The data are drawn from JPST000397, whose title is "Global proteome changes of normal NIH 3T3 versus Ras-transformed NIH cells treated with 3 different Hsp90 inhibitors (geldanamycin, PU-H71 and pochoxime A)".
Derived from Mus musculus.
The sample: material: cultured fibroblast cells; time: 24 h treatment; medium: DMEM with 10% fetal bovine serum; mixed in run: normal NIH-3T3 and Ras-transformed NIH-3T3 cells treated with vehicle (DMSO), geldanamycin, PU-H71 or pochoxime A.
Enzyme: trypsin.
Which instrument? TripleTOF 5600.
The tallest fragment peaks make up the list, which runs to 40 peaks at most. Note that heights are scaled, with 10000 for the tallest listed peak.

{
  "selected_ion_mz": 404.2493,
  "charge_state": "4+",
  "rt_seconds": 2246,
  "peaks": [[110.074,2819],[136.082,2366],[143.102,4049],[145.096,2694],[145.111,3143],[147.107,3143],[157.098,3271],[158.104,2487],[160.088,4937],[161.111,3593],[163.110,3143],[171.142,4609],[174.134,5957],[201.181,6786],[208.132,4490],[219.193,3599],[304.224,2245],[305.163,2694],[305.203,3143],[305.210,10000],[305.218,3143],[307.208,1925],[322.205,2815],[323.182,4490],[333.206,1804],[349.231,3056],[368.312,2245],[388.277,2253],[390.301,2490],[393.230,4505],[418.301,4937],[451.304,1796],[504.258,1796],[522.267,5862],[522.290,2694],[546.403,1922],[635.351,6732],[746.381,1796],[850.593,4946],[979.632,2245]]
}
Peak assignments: 393.23 = y3, 522.27 = y4, 635.35 = y5, 418.30 = b1, 850.59 = b2, 979.63 = b3, 305.16 = y2-NH3, 504.26 = y4-H2O, 746.38 = y6-H2O, 390.30 = a1
Assignment: [+304.2054]-LK[+304.2054]ELEAFR
Match confidence: 99%
Mods: an iTRAQ 8-plex tag on the N-terminus and an iTRAQ 8-plex tag on K2
Elemental formula: C60[13C]14H124N18[15N]2O19
Calculated mass: 1612.9762 Da
Precursor error: -5.0 ppm
Intensity explained: 27%
Organism: Mus musculus
Neutral mass: 1612.968 Da
Stretches of unproven order: A6-R8